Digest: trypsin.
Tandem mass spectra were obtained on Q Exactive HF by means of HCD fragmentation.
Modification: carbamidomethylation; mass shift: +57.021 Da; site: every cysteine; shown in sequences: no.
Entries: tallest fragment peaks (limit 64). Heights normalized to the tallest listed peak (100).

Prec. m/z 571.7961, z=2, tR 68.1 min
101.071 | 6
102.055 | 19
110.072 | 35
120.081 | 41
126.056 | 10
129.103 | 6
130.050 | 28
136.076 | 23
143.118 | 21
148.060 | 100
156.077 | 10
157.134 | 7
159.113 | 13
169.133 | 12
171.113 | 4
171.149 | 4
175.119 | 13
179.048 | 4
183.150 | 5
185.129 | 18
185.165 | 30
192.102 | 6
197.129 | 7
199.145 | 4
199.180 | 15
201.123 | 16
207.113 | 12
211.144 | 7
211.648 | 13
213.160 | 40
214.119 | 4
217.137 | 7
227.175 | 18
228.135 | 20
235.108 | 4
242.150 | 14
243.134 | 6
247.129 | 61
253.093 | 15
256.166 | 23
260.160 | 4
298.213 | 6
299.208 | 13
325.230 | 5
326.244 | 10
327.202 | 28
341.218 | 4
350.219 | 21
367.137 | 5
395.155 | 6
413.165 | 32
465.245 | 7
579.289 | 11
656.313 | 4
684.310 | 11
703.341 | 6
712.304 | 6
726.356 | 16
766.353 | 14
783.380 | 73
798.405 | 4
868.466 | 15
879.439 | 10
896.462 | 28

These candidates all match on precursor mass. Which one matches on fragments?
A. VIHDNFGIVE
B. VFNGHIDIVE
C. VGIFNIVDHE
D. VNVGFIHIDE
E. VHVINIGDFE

Candidate A: VIHDNFGIVE. The b and y ions that match come to 9 for A, 4 for B, 2 for C, 3 for D and 1 for E.

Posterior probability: 0.99
Annotated peaks: y1+ = 148.060, b7+ = 783.380, y2+ = 247.129, imm. F = 120.081, b2+ = 213.160, imm. H = 110.072, a2+ = 185.165, y1-H2O+ = 130.050, b8+ = 896.462, int. GI-CO = 143.118, b3+ = 350.219, imm. E = 102.055, b6+ = 726.356, a8+ = 868.466, int. HD = 253.093, b7-NH3+ = 766.353, b5+ = 579.289, b8-NH3+ = 879.439, b4+ = 465.245, int. HDN = 367.137, int. GI = 171.113